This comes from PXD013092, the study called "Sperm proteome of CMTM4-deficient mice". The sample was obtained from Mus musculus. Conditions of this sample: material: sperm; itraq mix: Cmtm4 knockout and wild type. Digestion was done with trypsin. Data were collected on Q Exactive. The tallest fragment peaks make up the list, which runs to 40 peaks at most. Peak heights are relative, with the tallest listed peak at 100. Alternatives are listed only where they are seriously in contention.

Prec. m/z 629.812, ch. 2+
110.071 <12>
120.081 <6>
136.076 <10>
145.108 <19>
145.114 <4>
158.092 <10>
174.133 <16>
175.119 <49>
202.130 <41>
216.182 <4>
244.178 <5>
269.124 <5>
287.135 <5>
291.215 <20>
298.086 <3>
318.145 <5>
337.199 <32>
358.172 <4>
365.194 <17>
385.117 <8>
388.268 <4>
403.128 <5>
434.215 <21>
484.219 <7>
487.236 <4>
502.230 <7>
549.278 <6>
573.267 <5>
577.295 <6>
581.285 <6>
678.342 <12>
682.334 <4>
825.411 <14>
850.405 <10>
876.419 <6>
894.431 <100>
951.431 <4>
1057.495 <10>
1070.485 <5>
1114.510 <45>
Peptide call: (+144.10)-GYS(-18.01)FTTTAER
Certainty: 0.90
PTMs: an iTRAQ 4-plex tag on the N-terminus and dehydration on S3
Chemical formula: C53[13C]3H83N14[15N]O18
Theoretical neutral mass: 1257.6112 Da
Matched intensity: 68%
Bond coverage: 6 of 9
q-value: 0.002
Order not fixed by the main ion series: T6-E9
Matched peaks: 175.12 [y1] | 577.30 [y5] | 678.34 [y6] | 825.41 [y7] | 894.43 [y8] | 1057.50 [y9] | 202.13 [b1] | 365.19 [b2] | 434.22 [b3] | 581.29 [b4] | 682.33 [b5] | 158.09 [y1-NH3] | 287.14 [y2-NH3] | 358.17 [y3-NH3] | 876.42 [y8-H2O] | 337.20 [a2] | 318.15 [int. S(-18.01)FT] | 120.08 [F immonium] | 136.08 [Y immonium] | 145.11 [whole tag]